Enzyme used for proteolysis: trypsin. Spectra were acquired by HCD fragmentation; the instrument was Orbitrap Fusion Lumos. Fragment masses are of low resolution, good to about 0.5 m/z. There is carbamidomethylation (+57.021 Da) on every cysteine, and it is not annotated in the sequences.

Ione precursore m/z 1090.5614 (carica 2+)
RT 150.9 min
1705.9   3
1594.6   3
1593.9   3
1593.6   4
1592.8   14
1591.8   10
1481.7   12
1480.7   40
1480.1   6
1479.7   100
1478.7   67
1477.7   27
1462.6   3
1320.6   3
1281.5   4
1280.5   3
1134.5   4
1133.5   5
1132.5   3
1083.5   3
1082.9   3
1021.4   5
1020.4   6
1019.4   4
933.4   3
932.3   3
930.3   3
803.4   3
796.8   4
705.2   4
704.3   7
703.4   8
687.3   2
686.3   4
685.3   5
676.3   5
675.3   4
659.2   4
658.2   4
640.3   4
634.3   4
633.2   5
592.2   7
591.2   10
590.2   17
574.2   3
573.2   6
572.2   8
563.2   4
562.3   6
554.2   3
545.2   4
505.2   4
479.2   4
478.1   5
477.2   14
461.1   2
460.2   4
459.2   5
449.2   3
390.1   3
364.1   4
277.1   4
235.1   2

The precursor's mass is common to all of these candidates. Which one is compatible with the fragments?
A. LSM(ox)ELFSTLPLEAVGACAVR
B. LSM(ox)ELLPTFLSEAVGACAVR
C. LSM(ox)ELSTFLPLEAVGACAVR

LSM(ox)ELLPTFLSEAVGACAVR, choice B. Matched b and y fragment ions: 7 for A, 11 for B and 7 for C.

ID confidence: confident
Explained peaks: 449.2 is a4, 459.2 is b4-H2O, 477.2 is b4, 478.1 is b4 isotope, 505.2 is y4, 562.3 is a5, 572.2 is b5-H2O, 590.2 is b5, 633.2 is y6, 640.3 is y12 2+, 675.3 is a6, 685.3 is b6-H2O, 703.4 is b6, 803.4 is y8, 932.3 is y9, 1019.4 is y10, 1020.4 is a9, 1132.5 is y11, 1477.7 is y14